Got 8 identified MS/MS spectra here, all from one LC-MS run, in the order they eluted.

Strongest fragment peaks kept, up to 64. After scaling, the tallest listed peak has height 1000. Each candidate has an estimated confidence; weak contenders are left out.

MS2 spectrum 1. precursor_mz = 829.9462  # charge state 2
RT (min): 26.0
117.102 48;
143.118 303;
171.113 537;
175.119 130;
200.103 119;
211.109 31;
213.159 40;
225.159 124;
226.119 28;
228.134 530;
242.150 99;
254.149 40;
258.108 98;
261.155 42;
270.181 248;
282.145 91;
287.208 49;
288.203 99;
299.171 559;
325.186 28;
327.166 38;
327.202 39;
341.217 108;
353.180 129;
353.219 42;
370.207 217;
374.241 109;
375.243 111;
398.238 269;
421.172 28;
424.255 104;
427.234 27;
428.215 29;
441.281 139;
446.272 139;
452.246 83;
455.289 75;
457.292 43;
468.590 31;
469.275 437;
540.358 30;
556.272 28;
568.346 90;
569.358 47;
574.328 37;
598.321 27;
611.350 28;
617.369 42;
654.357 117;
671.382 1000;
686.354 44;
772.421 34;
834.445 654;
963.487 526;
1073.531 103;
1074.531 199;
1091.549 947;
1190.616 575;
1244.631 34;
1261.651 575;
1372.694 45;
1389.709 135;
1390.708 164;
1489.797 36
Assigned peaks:
- 143.118: a2+
- 171.113: b2+
- 175.119: y1+
- 200.103: int QA
- 226.119: int PQ
- 228.134: int VQ
- 258.108: int QE
- 270.181: b3+
- 288.203: y2+
- 299.171: int VQA
- 327.202: int VVQ
- 398.238: b4+
- 421.172: int QEY
- 428.215: int AVQE
- 441.281: a5+
- 446.272: y4+
- 452.246: b5-NH3+
- 469.275: b5+
- 568.346: b6+
- 574.328: y5+
- 654.357: y6-NH3+
- 671.382: y6+
- 686.354: y12-H2O++
- 834.445: y7+
- 963.487: y8+
- 1073.531: y9-H2O+
- 1091.549: y9+
- 1190.616: y10+
- 1244.631: y11-NH3+
- 1261.651: y11+
- 1372.694: y12-NH3+
- 1389.709: y12+
- 1390.708: y12+ 13C
ID: AVVQAVQEYPQGTLR (0.99)
Monoisotopic mass: 1657.8788 Da
Observed mass: 1657.878 Da

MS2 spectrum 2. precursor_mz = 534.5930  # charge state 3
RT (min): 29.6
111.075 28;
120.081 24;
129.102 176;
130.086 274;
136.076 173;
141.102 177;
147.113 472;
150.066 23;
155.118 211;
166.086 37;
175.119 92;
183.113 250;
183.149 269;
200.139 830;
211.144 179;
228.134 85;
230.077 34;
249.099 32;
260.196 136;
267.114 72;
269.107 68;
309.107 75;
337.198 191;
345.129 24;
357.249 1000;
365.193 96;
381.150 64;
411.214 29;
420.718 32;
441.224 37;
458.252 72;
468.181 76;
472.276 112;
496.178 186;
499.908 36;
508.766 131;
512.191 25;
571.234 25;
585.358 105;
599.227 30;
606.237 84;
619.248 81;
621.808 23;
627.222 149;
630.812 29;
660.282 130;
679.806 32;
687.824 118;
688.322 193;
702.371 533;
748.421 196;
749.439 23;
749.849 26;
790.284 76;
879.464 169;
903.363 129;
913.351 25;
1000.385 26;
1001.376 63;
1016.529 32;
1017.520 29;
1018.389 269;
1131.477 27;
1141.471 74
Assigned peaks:
- 129.102: y1-H2O+
- 130.086: y1-NH3+
- 136.076: imm(Y)
- 147.113: y1+
- 183.149: int PI-CO
- 200.139: a2+
- 211.144: int PI
- 228.134: b2+
- 230.077: int DN
- 260.196: y2+
- 269.107: int HM
- 357.249: y3+
- 381.150: int NEH
- 472.276: y4+
- 496.178: int DNEH
- 508.766: y8++
- 512.191: int NEHM
- 585.358: y5+
- 687.824: y11++
- 688.322: y11++ 13C
- 748.421: y6+
- 879.464: y7+
- 1000.385: b8-NH3+
- 1016.529: y8+
ID: NIDNEHMYLDPIK (0.99)
Monoisotopic mass: 1600.7555 Da
Observed mass: 1600.757 Da

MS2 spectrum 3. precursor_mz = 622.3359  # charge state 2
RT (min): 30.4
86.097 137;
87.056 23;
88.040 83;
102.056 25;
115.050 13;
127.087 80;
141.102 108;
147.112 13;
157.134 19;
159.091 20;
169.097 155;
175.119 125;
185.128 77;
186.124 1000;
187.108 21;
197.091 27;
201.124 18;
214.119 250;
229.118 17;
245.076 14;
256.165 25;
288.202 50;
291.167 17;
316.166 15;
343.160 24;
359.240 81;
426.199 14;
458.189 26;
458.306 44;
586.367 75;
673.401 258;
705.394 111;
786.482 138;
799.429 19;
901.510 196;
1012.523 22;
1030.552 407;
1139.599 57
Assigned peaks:
- 86.097: imm(L/I)
- 87.056: a1+
- 88.040: imm(D)
- 102.056: imm(E)
- 157.134: int AL-CO
- 175.119: y1+
- 185.128: int AL
- 186.124: a2+
- 197.091: b2-NH3+
- 201.124: int LS
- 214.119: b2+
- 229.118: int VE
- 245.076: int ED
- 288.202: y2+
- 343.160: b3+
- 359.240: y3+
- 458.189: b4+
- 458.306: y4+
- 586.367: y5+
- 673.401: y6+
- 786.482: y7+
- 901.510: y8+
- 1030.552: y9+
ID: NVEDLSQVALR (0.99)
Monoisotopic mass: 1242.6568 Da
Observed mass: 1242.657 Da

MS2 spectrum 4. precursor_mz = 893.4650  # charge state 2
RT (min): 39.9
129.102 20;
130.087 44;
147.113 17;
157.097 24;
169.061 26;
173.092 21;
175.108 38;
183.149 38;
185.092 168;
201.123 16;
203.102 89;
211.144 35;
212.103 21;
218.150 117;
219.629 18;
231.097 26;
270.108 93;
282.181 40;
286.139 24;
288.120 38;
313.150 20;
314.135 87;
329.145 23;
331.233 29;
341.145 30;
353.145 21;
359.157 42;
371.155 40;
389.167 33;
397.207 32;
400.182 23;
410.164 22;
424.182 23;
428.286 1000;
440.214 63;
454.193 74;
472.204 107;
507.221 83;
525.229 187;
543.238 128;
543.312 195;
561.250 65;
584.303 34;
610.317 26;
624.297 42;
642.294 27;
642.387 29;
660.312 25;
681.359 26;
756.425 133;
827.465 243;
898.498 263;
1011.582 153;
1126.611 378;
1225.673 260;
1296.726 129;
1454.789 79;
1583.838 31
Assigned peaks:
- 129.102: y1-H2O+
- 130.087: y1-NH3+
- 147.113: y1+
- 173.092: int TA
- 175.108: a2+
- 183.149: int PL-CO
- 185.092: b2-H2O+
- 201.123: y2-NH3+
- 203.102: b2+
- 211.144: int PL
- 218.150: y2+
- 231.097: int TE
- 270.108: int TEG-H2O
- 282.181: int PLA
- 286.139: int AVD
- 288.120: int TEG
- 314.135: b3-H2O+
- 329.145: int NVD
- 331.233: y3+
- 359.157: int EGTA
- 371.155: b4-H2O+
- 389.167: b4+
- 397.207: int DPLA
- 400.182: int ANVD
- 428.286: y4+
- 472.204: b5-H2O+
- 543.238: b6-H2O+
- 543.312: y5+
- 561.250: b6+
- 642.387: y6+
- 660.312: b7+
- 756.425: y7+
- 827.465: y8+
- 898.498: y9+
- 1011.582: y10+
- 1126.611: y11+
- 1225.673: y12+
- 1296.726: y13+
- 1454.789: y15+
- 1583.838: y16+
ID: TTEGTAVDLAANVDPLAK (0.99)
Monoisotopic mass: 1784.9156 Da
Observed mass: 1784.915 Da

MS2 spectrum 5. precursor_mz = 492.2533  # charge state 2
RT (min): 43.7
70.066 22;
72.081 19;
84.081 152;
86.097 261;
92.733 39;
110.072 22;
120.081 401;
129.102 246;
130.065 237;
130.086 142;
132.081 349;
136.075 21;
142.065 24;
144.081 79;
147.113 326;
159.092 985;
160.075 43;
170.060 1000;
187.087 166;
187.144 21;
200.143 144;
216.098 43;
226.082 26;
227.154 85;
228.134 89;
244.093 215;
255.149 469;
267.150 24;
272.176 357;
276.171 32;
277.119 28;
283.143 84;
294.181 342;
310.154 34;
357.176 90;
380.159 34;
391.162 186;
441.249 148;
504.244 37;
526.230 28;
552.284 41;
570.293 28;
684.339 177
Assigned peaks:
- 84.081: imm(K-NH3)
- 86.097: imm(L/I)
- 120.081: imm(F)
- 129.102: y1-H2O+
- 130.086: y1-NH3+
- 147.113: y1+
- 159.092: imm(W)
- 216.098: int NE-CO
- 226.082: int NE-H2O
- 228.134: int LN
- 244.093: int NE
- 272.176: a2+
- 276.171: y2-H2O+
- 277.119: int EF
- 294.181: y2+
- 357.176: int LNE
- 391.162: int NEF
- 441.249: y3+
- 504.244: int LNEF
- 526.230: b4-NH3+
- 552.284: y4-H2O+
- 570.293: y4+
- 684.339: y5+
ID: WLNEFFK (0.99)
Monoisotopic mass: 982.4913 Da
Observed mass: 982.492 Da

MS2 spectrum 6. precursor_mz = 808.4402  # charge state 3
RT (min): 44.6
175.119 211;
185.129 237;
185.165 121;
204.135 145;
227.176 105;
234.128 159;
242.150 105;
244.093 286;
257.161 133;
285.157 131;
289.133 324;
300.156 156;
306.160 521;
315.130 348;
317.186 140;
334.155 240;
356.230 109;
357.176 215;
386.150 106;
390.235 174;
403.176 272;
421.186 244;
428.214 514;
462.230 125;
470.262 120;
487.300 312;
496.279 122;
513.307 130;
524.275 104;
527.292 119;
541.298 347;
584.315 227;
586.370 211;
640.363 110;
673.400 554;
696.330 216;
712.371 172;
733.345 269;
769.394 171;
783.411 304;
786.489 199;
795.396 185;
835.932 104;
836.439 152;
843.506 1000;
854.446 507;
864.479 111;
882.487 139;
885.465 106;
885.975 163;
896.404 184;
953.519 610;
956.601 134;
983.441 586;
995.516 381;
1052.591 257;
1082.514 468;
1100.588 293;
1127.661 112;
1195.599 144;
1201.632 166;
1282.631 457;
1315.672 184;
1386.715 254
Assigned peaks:
- 185.129: b2+
- 204.135: y2+
- 242.150: int GIA
- 285.157: int GGGI
- 300.156: b3+
- 315.130: int ADQ
- 357.176: int DQL
- 390.235: y4+
- 428.214: b4+
- 470.262: int DQLI
- 513.307: a5+
- 524.275: b5-NH3+
- 527.292: y5+
- 541.298: b5+
- 584.315: y6+
- 712.371: y7+
- 783.411: y8+
- 835.932: y18++
- 836.439: y9-H2O+
- 854.446: y9+
- 885.465: y19++
- 953.519: y10+
- 1100.588: y11+
- 1201.632: y12+
- 1315.672: y13+
- 1386.715: y14+
ID: IADQLIVGGGIANTFVAAQGHSVGK (0.99)
Monoisotopic mass: 2422.2969 Da
Observed mass: 2422.299 Da

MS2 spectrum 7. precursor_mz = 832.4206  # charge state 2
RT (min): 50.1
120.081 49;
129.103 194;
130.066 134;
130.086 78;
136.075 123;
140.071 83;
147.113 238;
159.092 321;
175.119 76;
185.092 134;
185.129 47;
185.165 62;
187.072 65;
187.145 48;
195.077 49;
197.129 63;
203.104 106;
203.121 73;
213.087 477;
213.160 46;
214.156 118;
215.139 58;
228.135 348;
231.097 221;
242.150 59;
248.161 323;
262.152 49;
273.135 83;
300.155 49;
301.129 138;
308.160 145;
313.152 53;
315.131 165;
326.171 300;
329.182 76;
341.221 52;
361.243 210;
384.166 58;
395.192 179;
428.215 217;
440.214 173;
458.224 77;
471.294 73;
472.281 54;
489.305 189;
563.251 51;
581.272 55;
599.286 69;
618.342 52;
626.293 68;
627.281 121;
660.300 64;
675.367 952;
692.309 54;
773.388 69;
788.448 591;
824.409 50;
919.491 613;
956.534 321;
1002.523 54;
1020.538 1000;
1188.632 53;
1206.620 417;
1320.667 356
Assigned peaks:
- 129.103: y1-H2O+
- 130.086: y1-NH3+
- 147.113: y1+
- 159.092: imm(W)
- 187.072: int GE
- 187.145: int TL-CO
- 197.129: int TL-H2O
- 203.104: a2+
- 213.087: b2-H2O+
- 214.156: int QL-CO
- 215.139: int TL
- 228.135: int LN
- 231.097: b2+
- 242.150: int QL
- 248.161: y2+
- 273.135: int NW-CO
- 300.155: int IGE
- 301.129: int NW
- 315.131: int GEQ
- 326.171: b3-H2O+
- 329.182: int TLN
- 361.243: y3+
- 428.215: int IGEQ
- 440.214: b4-H2O+
- 458.224: b4+
- 471.294: y4-H2O+
- 472.281: y4-NH3+
- 489.305: y4+
- 618.342: y5+
- 626.293: b5-H2O+
- 627.281: b5-NH3+
- 675.367: y6+
- 788.448: y7+
- 919.491: y8+
- 1002.523: y9-H2O+
- 1020.538: y9+
- 1206.620: y10+
- 1320.667: y11+
ID: ETLNWTMIGEQLTK (0.99)
Monoisotopic mass: 1662.8287 Da
Observed mass: 1662.827 Da

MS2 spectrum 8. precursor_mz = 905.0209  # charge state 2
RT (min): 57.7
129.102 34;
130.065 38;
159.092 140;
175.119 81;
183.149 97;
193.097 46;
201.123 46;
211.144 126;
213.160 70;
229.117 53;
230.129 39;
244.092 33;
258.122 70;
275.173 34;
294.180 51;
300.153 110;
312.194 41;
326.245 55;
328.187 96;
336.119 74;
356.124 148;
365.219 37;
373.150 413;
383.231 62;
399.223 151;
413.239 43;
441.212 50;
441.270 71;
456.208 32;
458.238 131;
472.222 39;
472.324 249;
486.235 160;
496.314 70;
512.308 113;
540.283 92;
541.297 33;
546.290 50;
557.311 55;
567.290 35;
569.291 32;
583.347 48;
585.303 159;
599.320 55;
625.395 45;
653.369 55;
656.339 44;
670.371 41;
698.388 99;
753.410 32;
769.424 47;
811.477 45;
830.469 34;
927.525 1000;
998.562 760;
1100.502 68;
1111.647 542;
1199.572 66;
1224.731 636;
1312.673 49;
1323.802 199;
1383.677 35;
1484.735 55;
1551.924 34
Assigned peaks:
- 159.092: imm(W)
- 175.119: y1+
- 201.123: int DL-CO
- 213.160: int LV
- 229.117: int DL
- 230.129: a2+
- 258.122: b2+
- 300.153: int ADL
- 326.245: int LVL
- 328.187: int DLV
- 373.150: b3+
- 399.223: int ADLV
- 413.239: int ADLI
- 441.270: int DLVL
- 456.208: int PATAD
- 458.238: a4+
- 472.324: y4+
- 486.235: b4+
- 557.311: a5+
- 567.290: b5-H2O+
- 569.291: int PATADL
- 585.303: b5+
- 698.388: b6+
- 811.477: b7+
- 830.469: y8+
- 927.525: y9+
- 998.562: y10+
- 1111.647: y11+
- 1224.731: y12+
- 1323.802: y13+
ID: WADLVLIAPATADLIAR (0.95); or WADLVILAPATADLIAR (0.05)
I/L variants: identical fragment masses.
Monoisotopic mass: 1808.0196 Da
Observed mass: 1808.027 Da

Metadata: The sample material stems from Salmonella enterica subsp. enterica serovar Cerro. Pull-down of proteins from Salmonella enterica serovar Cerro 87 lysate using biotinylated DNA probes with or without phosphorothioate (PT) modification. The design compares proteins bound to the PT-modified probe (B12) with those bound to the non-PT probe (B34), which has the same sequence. Recorded for this sample: strain: Cerro 87; material: cell lysate pull-down; medium: LB; treatment: PT-modified DNA probe B12 pull-down. Protein cleavage by trypsin. What were the spectra measured on? Q Exactive.